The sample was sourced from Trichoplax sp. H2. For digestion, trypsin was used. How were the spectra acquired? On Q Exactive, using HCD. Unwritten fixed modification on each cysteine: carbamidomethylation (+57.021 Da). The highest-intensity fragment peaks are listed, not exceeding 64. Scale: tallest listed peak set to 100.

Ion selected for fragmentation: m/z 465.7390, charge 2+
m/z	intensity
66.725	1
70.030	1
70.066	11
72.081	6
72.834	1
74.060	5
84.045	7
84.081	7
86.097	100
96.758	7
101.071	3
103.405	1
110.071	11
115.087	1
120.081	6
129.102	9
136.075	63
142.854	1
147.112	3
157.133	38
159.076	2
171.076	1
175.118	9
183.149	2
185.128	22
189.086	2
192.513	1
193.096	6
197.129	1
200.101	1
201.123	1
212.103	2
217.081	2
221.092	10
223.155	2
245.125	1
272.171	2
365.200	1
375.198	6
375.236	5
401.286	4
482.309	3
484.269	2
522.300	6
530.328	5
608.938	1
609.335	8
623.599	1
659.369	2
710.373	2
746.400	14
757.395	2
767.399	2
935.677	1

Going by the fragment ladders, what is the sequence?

In neutral form, the 2+ precursor at m/z 465.7390 has a mass of 929.463 Da.

y series read C-terminus first; origin at water plus a proton (19.018):
y1 175.118: +156.100 = R
y3 375.236: +200.118 = a gap that fits L/I + S, or T + V (order open)
y4 522.300: +147.064 = F
y5 609.335: +87.035 = S
y6 710.373: +101.038 = T
y7 767.399: +57.026 = G
MH+ exceeds the last y ion by 163.07, corresponding to Y

So far the sequence reads YGTSF[200.118 Da]R, with masses in place of the unread parts.

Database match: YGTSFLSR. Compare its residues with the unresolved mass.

The gap of 200.118 is LS, calculated 200.116.
Total: 929.461 Da calculated, 929.463 Da from the precursor.

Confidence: 99%
Peak identities: 175.118 [y1+]; 375.236 [y3+]; 522.300 [y4+]; 609.335 [y5+]; 710.373 [y6+]; 767.399 [y7+]; 221.092 [b2+]; 245.125 [y2-NH3+]; 375.198 [y7-H2O++]; 193.096 [a2+]; 159.076 [int(GT)]; 171.076 [int(TS-H2O)]; 189.086 [int(TS)]; 201.123 [int(LS)]; 74.060 [imm. T]; 86.097 [imm. L/I]; 120.081 [imm. F]; 136.075 [imm. Y]